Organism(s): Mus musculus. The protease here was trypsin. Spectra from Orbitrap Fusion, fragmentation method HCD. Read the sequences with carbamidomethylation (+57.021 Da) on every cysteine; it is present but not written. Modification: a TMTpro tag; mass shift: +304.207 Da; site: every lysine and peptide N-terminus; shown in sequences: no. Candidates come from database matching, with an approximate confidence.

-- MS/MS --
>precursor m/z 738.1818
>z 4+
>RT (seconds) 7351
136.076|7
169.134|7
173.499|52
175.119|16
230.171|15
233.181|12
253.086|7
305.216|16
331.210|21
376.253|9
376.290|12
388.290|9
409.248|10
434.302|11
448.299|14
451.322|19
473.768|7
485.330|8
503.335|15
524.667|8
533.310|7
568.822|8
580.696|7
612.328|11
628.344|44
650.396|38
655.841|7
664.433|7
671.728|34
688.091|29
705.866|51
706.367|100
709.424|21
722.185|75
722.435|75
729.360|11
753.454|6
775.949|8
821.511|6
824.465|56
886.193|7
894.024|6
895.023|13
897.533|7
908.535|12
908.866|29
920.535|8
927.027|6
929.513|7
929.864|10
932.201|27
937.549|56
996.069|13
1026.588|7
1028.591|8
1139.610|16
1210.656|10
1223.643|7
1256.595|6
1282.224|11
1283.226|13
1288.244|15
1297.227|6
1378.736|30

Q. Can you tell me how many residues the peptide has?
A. Residue count: 20.

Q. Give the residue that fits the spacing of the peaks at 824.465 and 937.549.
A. Taking the difference yields 113.084, in agreement with leucine or isoleucine (L/I), residue mass 113.084.

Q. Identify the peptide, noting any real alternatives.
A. ASKPM[Oxidation]KPAASDLPVPAEGVR
Assignment confidence: high, 99%
Alternatives: nothing close

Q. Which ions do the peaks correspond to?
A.
| m/z | ion |
|---|---|
| 175.119 | y1 +R |
| 331.210 | y3 +GV |
| 628.344 | y6 +PAE |
| 824.465 | y8 +PV |
| 937.549 | y9 +L |
| 1139.610 | y11 +SD |
| 1210.656 | y12 +A |
| 1378.736 | y14 +PA |
| 376.253 | b1 +A |
| 448.299 | b3++ +SK |
| 524.667 | b6+++ +PM[Oxidation]K |
| 580.696 | b8+++ +PA |
| 671.728 | b11+++ +ASD |
| 709.424 | b12+++ +L |
| 722.185 | precursor-CH4SO++++ |
| 305.216 | cleaved tag |
| 722.435 | precursor-CH4SO++++ M+1 |

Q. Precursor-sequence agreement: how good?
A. From the calculated m/z, 738.1808, an error of +1.4 ppm follows.

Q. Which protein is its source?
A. Caldesmon 1 (Cald1, E9QA15), residues 666 to 685.

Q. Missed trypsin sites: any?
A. No missed cleavages.